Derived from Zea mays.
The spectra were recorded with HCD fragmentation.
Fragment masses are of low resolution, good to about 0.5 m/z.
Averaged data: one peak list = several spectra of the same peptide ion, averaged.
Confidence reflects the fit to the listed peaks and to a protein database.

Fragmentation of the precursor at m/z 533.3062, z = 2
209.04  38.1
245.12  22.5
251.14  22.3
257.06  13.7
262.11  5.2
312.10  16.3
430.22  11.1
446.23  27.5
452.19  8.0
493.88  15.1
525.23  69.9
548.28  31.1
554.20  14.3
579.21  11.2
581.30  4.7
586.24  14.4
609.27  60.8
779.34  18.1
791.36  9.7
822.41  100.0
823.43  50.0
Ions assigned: y7 = 822.41; y4 = 525.23; y7 iso1 = 823.43; y2-H2O = 257.06; y5-NH3 = 579.21; b7 = 791.36; b4-H2O = 452.19
ID: DQLLAHLQK
Certainty: 0.90
PTMs: none; Chemical formula: C47H80N14O14; Intensity explained: 47%